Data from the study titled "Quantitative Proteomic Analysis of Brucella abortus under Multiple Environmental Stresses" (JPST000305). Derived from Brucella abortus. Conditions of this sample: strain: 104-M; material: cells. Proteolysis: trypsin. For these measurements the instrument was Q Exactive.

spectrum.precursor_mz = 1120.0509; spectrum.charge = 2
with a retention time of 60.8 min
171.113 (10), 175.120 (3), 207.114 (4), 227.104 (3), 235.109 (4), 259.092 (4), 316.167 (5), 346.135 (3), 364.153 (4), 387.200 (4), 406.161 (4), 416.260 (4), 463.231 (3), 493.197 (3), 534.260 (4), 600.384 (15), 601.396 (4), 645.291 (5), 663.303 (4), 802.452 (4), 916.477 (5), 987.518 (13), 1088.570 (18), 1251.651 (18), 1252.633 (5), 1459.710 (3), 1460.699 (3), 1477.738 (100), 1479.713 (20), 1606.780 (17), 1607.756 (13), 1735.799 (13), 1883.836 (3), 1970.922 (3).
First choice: VAVSFEEPEYTANSDALGALR, almost certain, 99%
Modified residues: none; Matched intensity: 77%; Bond coverage: 12 of 20; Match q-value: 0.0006; Protein: GDP-mannose 4,6-dehydratase (gmd, Q57EK3); Organism: Brucella abortus; Neutral mass: 2238.087 Da; Stretches of unproven order: V1-A2, V3-F5, P8-E9, S14-D15, A16-L17, G18-L20
Fragment matches: 171.113 (b2) | 175.120 (y1) | 207.114 (internal SF-CO) | 227.104 (internal EP) | 235.109 (internal SF) | 259.092 (internal EE) | 364.153 (internal SFE) | 406.161 (internal FEE) | 416.260 (y4) | 493.197 (internal SFEE) | 600.384 (y6) | 802.452 (y8) | 916.477 (y9) | 987.518 (y10) | 1088.570 (y11) | 1251.651 (y12) | 1459.710 (y14-H2O) | 1460.699 (y14-NH3) | 1477.738 (y14) | 1606.780 (y15) | 1735.799 (y16)